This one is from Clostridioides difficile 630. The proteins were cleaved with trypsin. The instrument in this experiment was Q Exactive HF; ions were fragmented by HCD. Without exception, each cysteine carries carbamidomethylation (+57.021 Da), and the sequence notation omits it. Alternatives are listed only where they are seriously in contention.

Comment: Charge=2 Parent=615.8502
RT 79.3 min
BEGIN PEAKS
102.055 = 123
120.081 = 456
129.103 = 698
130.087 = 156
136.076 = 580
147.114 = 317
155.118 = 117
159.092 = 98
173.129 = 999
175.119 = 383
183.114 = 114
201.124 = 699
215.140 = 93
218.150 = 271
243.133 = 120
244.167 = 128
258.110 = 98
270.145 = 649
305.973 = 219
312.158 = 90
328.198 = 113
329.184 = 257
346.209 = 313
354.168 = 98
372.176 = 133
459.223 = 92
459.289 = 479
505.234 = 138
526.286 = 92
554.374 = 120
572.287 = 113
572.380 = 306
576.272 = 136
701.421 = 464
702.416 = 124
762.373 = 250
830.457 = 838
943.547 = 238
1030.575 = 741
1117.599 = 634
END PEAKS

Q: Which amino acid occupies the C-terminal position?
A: K = lysine.

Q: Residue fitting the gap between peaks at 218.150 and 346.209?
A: With a residue mass of 128.059, glutamine (Q) matches the gap of 128.059.

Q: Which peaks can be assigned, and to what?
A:
- 147.114: y1
- 218.150: y2
- 346.209: y3
- 459.289: y4
- 572.380: y5
- 701.421: y6
- 830.457: y7
- 943.547: y8
- 1030.575: y9
- 1117.599: y10
- 201.124: b2
- 129.103: y1-H2O
- 130.087: y1-NH3
- 328.198: y3-H2O
- 329.184: y3-NH3
- 183.114: b2-H2O
- 270.145: b3-H2O
- 173.129: a2
- 215.140: internal LE-CO
- 243.133: internal LE
- 354.168: internal LEE-H2O
- 372.176: internal LEE
- 102.055: imm E

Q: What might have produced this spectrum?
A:
- ISSLEELLQAK	99%

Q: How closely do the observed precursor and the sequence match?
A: Referenced to the computed m/z of 615.8506, the error is -0.7 ppm.

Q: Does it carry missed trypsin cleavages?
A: Missed cleavages: none.

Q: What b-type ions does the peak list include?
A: b2.